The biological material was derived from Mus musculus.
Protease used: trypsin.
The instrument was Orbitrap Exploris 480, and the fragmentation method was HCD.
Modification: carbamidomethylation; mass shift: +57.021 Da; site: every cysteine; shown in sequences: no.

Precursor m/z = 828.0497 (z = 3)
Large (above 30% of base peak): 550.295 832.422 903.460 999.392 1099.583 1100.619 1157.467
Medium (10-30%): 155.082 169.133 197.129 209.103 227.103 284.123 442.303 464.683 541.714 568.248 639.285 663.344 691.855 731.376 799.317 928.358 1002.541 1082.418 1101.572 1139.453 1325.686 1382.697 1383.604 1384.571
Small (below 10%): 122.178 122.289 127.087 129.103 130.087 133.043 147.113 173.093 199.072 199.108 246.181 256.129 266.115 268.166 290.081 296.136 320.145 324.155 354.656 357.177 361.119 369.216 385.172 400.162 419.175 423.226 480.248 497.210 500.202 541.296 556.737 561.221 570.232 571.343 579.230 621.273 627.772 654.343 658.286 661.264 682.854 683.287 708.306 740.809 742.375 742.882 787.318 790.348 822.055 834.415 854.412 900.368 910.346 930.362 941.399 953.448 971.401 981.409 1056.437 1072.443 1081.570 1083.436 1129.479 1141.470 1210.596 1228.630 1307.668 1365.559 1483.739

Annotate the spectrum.
y1 (147.113), y2 (246.181), y4 (442.303), y5 (571.343), y6 (731.376), y7 (832.422), y8 (903.460), y9 (1002.541), y10 (1099.583), y10^2 (550.295), y11 (1228.630), y12 (1325.686), y12^2 (663.344), y13 (1382.697), y13^2 (691.855), y14 (1483.739), y14^2 (742.375), b2 (209.103), b3 (296.136), b6 (497.210), b7 (568.248), b8 (639.285), b8^2 (320.145), b9 (799.317), b9^2 (400.162), b10 (928.358), b10^2 (464.683), b11 (999.392), b11^2 (500.202), b13 (1157.467), b13^2 (579.230), b14^2 (627.772), b16^2 (740.809), b17^2 (790.348), y1-H2O (129.103), y1-NH3 (130.087), y10-H2O (1081.570), y10-H2O^2 (541.296), y12-H2O (1307.668), y12-H2O^2 (654.343), y13-H2O^2 (682.854), b8-H2O (621.273), b10-H2O (910.346), b12-H2O (1082.418), b12-H2O^2 (541.714), b13-H2O (1139.453), b13-H2O^2 (570.232), b15-H2O (1365.559), b15-H2O^2 (683.287), a10 (900.368), a11 (971.401), precursor-H2O^3 (822.055), int. GP-CO (127.087), int. GP (155.082), int. PV-CO (169.133), int. AT (173.093), int. PV (197.129), int. PE-CO (199.108), int. PE (227.103), int. TGP (256.129), int. GPE-H2O (266.115), int. PVA (268.166), int. GPE (284.123), int. CE (290.081), int. PEP (324.155), int. ACE (361.119), int. PVAT (369.216), int. TGPE (385.172), int. PEPV (423.226), int. PVATCE (658.286), Imm-C(cam) (133.043), y14^2 13C (742.882)

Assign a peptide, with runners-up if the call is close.
AHSSGGAACEATGPEPVATCEPVVK
ID confidence: 0.99

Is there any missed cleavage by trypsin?
There are none.

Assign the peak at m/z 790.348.
The peak at m/z 790.348 is b17^2: the first 17 residues (AHSSGGAACEATGPEPV), charge 2+.